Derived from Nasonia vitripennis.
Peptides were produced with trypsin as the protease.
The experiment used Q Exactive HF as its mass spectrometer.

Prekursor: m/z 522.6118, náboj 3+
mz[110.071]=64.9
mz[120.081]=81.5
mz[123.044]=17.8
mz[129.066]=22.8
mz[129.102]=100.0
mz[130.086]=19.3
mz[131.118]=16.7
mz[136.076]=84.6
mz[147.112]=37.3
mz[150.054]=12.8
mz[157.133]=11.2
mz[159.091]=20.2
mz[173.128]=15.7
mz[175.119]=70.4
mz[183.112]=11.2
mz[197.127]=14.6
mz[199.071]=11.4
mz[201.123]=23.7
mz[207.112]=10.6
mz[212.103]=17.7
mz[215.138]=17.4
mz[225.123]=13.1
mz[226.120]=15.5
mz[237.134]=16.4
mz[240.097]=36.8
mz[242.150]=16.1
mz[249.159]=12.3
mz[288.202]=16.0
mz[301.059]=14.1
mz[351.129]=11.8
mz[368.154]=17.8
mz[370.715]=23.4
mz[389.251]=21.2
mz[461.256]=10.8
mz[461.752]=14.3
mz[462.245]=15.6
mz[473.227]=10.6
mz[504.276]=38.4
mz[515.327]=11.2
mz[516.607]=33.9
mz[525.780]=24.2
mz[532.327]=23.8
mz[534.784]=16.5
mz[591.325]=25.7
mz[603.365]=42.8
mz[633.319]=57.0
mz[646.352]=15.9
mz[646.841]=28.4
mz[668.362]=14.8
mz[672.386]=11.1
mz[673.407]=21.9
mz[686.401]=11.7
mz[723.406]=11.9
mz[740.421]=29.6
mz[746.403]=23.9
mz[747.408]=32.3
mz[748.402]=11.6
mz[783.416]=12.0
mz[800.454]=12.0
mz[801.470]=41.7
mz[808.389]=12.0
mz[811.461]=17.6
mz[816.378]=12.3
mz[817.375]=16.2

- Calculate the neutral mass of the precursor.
  With 1.00728 as the proton mass, (m/z − 1.00728) × 3 = 1564.814 Da.

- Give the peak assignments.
  y1 +R 175.119, y2 +L 288.202, y4 +ML 532.327, y5 +A 603.365, y6 +H 740.421, y6^2 370.715, y7 +A 811.461, y9^2 +EQ 534.784, y10^2 +L 591.325, y8-17^2 461.752, y9-18^2 525.780, y11-18^2 646.352, y11-17^2 646.841, b2-17 240.097, b3-17 368.154, b7-18 808.389, b8-18^2 473.227, prec-18^3 516.607, prec^2 783.416, Imm-H 110.071

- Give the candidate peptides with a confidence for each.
  QQQLEQAHAMLLR (confident)

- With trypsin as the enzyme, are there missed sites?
  Zero.

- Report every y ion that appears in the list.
  y1, y2, y4, y5, y6, y7, y9 and y10.

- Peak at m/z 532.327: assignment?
  The annotation at m/z 532.327 is y4, which stands for the last 4 residues (MLLR), charge 1+.